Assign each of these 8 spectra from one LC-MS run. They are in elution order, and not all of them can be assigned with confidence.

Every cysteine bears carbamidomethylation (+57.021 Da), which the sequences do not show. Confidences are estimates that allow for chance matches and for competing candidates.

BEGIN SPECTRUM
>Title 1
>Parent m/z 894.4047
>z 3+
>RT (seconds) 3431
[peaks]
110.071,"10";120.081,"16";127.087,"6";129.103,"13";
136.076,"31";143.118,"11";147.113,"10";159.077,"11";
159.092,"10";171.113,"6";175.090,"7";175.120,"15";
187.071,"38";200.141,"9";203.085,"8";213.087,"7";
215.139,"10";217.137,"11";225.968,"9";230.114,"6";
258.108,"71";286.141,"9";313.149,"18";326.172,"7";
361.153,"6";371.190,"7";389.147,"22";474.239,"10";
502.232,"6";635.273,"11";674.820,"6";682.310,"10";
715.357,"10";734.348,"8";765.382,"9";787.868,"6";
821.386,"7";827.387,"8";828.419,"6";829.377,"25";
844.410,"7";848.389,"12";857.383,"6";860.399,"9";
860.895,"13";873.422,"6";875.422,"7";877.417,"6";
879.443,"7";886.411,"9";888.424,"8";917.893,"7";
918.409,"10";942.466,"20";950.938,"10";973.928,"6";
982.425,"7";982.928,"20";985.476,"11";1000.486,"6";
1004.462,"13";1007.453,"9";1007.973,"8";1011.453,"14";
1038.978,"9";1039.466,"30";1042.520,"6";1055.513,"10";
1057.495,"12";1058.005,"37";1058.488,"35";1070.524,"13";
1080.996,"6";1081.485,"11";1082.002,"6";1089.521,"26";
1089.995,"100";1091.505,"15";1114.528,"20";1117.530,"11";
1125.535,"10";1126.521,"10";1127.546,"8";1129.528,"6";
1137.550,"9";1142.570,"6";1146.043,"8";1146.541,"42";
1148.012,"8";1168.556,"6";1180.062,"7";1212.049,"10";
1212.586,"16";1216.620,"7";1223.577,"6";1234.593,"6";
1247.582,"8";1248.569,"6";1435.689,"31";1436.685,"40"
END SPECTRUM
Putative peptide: GEAMITLEDM[+15.9949]HPDVIYN[+0.9840]VCWNR isolated at M+1
Estimated probability: 0.65
Close rivals: GEAMITLEDM[+15.9949]HPDVIYNVCWNR isolated at M+2, 0.20
The 1 Da shift has two readings: isotope or deamidation.
Measured neutral mass: 2680.192 Da (M+1 peak)
Assigned peaks for the first candidate:
y1	175.12
y4	635.27
y5	734.35
y8	1125.54
y11	1436.69
y13++	860.90
y14++	918.41
y15++	982.93
y16++	1039.47
y17++	1090.00
y18++	1146.54
y19++	1212.05
y20++	1247.58
b2	187.07
b3	258.11
b4	389.15
b5	502.23
b17++	973.93
y17-H2O++	1081.00
y17-NH3++	1081.49
y18-CH4SO++	1114.53
y18-H2O++	1137.55
y19-CH4SO++	1180.06
b8-H2O	827.39
a2	159.08
a3	230.11
a5	474.24
int AM-CO	175.09
int AM	203.09
int PD	213.09
int IT	215.14
immonium H	110.07
immonium Y	136.08
immonium W	159.09

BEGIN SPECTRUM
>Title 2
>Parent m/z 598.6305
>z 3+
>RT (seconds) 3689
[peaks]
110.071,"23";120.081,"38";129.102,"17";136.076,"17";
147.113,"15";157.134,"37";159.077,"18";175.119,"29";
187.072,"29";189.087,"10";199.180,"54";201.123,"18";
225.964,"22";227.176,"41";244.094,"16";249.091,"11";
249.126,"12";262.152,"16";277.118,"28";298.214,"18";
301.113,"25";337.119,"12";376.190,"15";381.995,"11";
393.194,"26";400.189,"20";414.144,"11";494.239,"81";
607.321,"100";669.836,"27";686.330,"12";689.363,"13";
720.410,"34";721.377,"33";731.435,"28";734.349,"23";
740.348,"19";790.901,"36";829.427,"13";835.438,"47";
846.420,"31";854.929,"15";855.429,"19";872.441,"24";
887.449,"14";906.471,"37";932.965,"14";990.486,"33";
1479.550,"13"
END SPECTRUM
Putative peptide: GENVATSEVADILTMSR isolated at M+1
Estimated probability: 0.99
Elemental formula: C73H125N21O29S
Theoretical neutral mass: 1791.8673 Da
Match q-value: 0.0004
Measured neutral mass: 1792.870 Da (M+1 peak)
Assigned peaks:
y1	175.12
y2	262.15
y3	393.19
y4	494.24
y5	607.32
y6	720.41
y7	835.44
y8	906.47
b2	187.07
b3	301.11
b4	400.19
a2	159.08

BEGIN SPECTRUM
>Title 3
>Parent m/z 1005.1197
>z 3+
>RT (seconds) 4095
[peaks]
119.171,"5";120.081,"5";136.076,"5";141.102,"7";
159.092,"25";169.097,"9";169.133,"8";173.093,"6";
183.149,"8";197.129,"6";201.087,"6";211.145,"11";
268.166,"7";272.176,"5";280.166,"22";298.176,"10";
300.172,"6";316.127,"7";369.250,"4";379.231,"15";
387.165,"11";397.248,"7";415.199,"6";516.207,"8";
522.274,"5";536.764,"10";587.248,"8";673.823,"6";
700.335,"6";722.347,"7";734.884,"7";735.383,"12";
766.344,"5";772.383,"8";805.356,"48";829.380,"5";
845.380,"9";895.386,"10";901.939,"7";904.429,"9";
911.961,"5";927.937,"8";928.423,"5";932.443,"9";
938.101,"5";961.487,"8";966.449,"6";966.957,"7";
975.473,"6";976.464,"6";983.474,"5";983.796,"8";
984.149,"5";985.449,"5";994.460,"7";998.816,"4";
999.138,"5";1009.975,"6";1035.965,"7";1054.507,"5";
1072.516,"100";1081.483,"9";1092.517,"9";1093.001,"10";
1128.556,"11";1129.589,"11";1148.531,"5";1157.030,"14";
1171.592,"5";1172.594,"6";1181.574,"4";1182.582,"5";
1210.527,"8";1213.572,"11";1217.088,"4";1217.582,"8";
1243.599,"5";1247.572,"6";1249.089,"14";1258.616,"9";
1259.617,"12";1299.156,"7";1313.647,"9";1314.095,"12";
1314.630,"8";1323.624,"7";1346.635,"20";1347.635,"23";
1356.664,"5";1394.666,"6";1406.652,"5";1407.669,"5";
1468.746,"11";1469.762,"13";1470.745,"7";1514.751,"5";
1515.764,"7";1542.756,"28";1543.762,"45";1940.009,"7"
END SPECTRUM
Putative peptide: AEWEALELTDHHWALESVEEDLM[+15.9949]SR isolated at M+1
Estimated probability: 0.90
Elemental formula: C131H194N34O46S
Theoretical neutral mass: 3011.3607 Da
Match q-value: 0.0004
Protein: ER membrane protein complex subunit 3 (emc3, A0A2U9BFR7)
Measured neutral mass: 3012.337 Da (M+1 peak)
Assigned peaks:
y4	522.27
y6	766.34
y7	895.39
y8	994.46
y9	1081.48
y10	1210.53
y11	1323.62
y12	1394.67
y15++	927.94
y16++	985.45
y17++	1035.97
y18++	1092.52
y19++	1157.03
y20++	1213.57
y21++	1249.09
y23++	1406.65
y23+++	938.10
b2	201.09
b3	387.17
b4	516.21
b5	587.25
b6	700.34
b7	829.38
b14++	845.38
b15++	901.94
b16++	966.45
b17++	1009.98
y11-CH4SO	1259.62
y19-NH3++	1148.53
y20-CH4SO++	1181.57
y21-CH4SO++	1217.09
a2	173.09
precursor-NH3+++	999.14
immonium W	159.09
b16++ isotope	966.96
y21-CH4SO++ isotope	1217.58

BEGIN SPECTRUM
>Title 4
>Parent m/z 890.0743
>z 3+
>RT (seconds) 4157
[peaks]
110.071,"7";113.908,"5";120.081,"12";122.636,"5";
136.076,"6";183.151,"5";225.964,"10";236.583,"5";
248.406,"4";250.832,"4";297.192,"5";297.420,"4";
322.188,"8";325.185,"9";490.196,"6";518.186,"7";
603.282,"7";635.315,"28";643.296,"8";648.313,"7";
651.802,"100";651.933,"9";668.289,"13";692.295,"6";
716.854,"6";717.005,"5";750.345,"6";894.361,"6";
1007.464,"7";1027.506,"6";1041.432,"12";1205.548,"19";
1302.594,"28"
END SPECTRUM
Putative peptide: QGEGYIMDFPLNPPTQEDPSEFR isolated at M+1
Estimated probability: 0.85
Close rivals: something else, 0.15
Elemental formula: C118H171N29O40S
Theoretical neutral mass: 2666.1959 Da
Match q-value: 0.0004
Protein: Phenazine biosynthesis-like domain-containing protein 1 (PBLD, A0A2U9BCN0)
Measured neutral mass: 2667.201 Da (M+1 peak)
Assigned peaks:
y2	322.19
y5	635.32
y6	750.35
y10	1205.55
y10++	603.28
y11	1302.59
y11++	651.80
b8	894.36
b9	1041.43
y11-NH3++	643.30
b5-NH3	518.19
int PLN	325.19
int PPTQED	668.29
immonium F	120.08
immonium Y	136.08

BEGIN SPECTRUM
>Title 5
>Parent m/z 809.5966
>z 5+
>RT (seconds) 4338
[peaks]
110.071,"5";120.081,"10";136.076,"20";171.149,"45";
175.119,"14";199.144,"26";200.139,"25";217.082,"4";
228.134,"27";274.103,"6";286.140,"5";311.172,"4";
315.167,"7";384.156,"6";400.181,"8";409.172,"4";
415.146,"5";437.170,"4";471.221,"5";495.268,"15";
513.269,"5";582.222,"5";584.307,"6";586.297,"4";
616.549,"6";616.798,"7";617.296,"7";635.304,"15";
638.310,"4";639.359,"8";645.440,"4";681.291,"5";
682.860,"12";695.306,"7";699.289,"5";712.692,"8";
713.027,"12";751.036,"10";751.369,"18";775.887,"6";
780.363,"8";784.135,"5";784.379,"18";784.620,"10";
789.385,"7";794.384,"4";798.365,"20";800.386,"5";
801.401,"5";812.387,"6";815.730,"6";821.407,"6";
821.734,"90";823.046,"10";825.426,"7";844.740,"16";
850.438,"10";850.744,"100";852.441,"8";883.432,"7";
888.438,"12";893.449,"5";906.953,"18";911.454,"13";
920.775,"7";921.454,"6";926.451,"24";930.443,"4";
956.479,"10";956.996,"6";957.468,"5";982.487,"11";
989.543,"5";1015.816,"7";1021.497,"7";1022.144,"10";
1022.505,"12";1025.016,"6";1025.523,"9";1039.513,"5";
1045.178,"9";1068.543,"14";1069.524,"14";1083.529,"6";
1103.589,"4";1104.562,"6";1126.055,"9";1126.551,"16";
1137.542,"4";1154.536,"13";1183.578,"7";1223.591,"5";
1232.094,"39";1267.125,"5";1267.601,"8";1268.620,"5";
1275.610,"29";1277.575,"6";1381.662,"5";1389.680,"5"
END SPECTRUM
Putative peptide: VVSEGYYLANGINISPDN[+0.9840]SHVYVADLFDHNVHVLDR isolated at M+1
Estimated probability: 0.90
Elemental formula: C181H268N48O58
Theoretical neutral mass: 4041.9497 Da
Measured neutral mass: 4042.947 Da (M+1 peak)
Assigned peaks:
y1	175.12
y5	639.36
y8	989.54
y8++	495.27
y9	1104.56
y11++	682.86
y13++	775.89
y14++	825.43
y15++	906.95
y16++	956.48
y17++	1025.02
y18++	1068.54
y18+++	712.69
y19++	1126.06
y19+++	751.04
y20++	1183.58
y20+++	789.39
y21++	1232.09
y21+++	821.73
y22++	1275.61
y22+++	850.74
y23+++	888.44
y24+++	926.45
b2	199.14
b6	635.30
b7	798.37
b8	911.45
b9	982.49
y5-H2O++	311.17
y21-NH3++	1223.59
b6-H2O	617.30
b7-H2O	780.36
b8-H2O	893.45
a2	171.15
int IN-CO	200.14
int SE	217.08
int IN	228.13
int SEG	274.10
int VAD	286.14
int NIS	315.17
int GYY	384.16
int SPDN[+0.9840]	415.15
int SEGY	437.17
immonium H	110.07
immonium F	120.08
immonium Y	136.08
y18+++ isotope	713.03
y19+++ isotope	751.37
y17++ isotope	1025.52
y19++ isotope	1126.55

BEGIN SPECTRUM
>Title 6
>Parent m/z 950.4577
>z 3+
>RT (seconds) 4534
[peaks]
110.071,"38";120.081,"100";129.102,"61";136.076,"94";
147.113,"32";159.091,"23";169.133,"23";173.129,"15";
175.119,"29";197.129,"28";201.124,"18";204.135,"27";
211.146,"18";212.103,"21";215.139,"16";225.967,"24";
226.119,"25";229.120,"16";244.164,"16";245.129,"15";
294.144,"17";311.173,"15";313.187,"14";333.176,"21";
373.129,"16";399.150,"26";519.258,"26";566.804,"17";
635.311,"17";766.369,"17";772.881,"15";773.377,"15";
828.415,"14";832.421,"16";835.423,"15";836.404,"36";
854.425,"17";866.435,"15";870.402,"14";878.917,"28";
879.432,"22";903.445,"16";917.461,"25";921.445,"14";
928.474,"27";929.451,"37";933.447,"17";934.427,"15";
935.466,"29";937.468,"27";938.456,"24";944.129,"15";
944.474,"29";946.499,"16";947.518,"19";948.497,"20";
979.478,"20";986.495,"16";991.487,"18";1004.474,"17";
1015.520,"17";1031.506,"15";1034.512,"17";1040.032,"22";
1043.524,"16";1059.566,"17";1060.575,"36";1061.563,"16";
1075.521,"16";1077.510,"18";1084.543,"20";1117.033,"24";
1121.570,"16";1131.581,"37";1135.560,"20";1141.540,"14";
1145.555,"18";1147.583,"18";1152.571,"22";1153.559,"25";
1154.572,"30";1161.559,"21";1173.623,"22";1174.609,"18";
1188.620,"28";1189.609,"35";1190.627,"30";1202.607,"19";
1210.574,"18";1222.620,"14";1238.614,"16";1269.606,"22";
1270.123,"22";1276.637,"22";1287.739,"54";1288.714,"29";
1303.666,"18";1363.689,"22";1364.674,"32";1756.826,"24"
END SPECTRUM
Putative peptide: NPVSFAFEVTPDFMLYHQGVYTSAK isolated at M+1
Estimated probability: 0.80
Close rivals: something else, 0.20
Measured neutral mass: 2848.351 Da (M+1 peak)
Assigned peaks:
y1	147.11
y10	1153.56
y13++	772.88
y15	1756.83
y15++	878.92
y16++	929.45
y19++	1117.03
y20++	1152.57
y22++	1269.61
b2	212.10
b3	311.17
b9	991.49
b11	1189.61
y1-H2O	129.10
y2-NH3	201.12
y8-H2O	835.42
y8-NH3	836.40
y10-H2O	1135.56
y15-NH3++	870.40
y18-H2O++	1034.51
b3-NH3	294.14
b10-NH3	1075.52
precursor-H2O+++	944.13
immonium H	110.07
immonium F	120.08
immonium Y	136.08
y13++ isotope	773.38
y10 isotope	1154.57

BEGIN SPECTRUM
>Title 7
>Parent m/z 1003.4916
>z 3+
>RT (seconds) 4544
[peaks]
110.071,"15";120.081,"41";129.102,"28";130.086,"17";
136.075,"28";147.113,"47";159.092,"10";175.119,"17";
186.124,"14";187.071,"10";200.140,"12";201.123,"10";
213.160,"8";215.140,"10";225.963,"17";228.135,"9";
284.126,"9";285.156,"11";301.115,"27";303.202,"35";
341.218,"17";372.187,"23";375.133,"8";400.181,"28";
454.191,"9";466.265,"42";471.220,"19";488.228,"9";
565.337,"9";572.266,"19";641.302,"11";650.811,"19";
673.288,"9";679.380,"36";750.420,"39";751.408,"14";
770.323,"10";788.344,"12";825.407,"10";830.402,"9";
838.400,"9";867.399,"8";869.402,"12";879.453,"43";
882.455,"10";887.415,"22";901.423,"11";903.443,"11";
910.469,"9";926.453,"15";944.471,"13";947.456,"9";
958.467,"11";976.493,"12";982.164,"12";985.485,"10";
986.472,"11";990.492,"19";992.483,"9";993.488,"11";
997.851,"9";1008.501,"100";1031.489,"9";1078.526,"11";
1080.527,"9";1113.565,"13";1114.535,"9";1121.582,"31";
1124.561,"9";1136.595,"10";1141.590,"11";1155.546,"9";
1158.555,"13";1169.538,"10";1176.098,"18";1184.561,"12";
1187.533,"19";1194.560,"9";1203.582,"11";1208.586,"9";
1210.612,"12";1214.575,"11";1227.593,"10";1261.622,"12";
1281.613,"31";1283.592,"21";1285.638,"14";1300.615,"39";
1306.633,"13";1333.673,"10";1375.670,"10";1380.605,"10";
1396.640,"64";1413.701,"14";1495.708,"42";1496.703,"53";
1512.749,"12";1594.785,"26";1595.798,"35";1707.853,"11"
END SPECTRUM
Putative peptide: GENVATSEVADNLLVVDCIEEANVYGVK isolated at M+1
Estimated probability: 0.99
Elemental formula: C128H207N33O48S
Theoretical neutral mass: 3006.4492 Da
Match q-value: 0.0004
Measured neutral mass: 3007.453 Da (M+1 peak)
Assigned peaks:
y1	147.11
y3	303.20
y4	466.27
y5	565.34
y6	679.38
y7	750.42
y8	879.45
y9	1008.50
y10	1121.58
y11	1281.61
y11++	641.30
y12	1396.64
y13	1495.71
y14	1594.79
y15	1707.85
b2	187.07
b3	301.12
b4	400.18
b5	471.22
b6	572.27
b8	788.34
b9	887.42
b12	1187.53
b13	1300.62
b14	1413.70
b15	1512.75
y1-H2O	129.10
y1-NH3	130.09
y9-H2O	990.49
b5-NH3	454.19
b8-H2O	770.32
b9-H2O	869.40
b13-NH3	1283.59
a4	372.19
int NL-CO	200.14
int LV	213.16
int NL	228.14
int NVA	285.16
int NLL	341.22
int VDC	375.13
immonium Y	136.08
y13 isotope	1496.70
y14 isotope	1595.80

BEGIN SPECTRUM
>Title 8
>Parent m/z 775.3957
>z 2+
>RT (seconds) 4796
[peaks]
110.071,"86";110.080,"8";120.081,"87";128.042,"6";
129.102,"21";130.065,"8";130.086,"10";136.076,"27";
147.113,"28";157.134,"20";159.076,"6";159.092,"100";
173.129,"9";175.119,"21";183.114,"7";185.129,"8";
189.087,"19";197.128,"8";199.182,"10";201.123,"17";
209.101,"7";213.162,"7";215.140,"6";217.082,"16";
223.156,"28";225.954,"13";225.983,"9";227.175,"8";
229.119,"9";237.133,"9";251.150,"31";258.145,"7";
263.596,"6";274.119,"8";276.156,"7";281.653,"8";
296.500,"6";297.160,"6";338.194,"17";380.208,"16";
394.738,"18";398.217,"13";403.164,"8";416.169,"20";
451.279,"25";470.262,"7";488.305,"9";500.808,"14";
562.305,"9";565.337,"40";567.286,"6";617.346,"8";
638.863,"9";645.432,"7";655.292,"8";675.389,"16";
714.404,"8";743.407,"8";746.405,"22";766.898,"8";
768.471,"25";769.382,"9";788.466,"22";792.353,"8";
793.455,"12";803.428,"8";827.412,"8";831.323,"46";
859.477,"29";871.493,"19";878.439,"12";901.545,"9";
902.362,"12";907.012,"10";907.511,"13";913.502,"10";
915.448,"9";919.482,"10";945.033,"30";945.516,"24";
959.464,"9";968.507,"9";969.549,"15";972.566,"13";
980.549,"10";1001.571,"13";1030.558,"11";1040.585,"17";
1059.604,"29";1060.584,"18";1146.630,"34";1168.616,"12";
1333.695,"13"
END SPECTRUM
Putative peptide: SEWSSLLEELVEK isolated at M+1
Estimated probability: 0.99
Elemental formula: C69H109N15O25
Theoretical neutral mass: 1547.7719 Da
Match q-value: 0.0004
Measured neutral mass: 1548.777 Da (M+1 peak)
Assigned peaks:
y1	147.11
y2	276.16
y4	488.31
y5	617.35
y6	746.41
y7	859.48
y8	972.57
y9	1059.60
y10	1146.63
b2	217.08
b3	403.16
y1-H2O	129.10
y1-NH3	130.09
y2-H2O	258.15
a2	189.09
immonium W	159.09

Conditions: Organism of origin: Scophthalmus maximus. The proteins underwent trypsin digestion. Instrument: Q Exactive HF (fragmentation by HCD).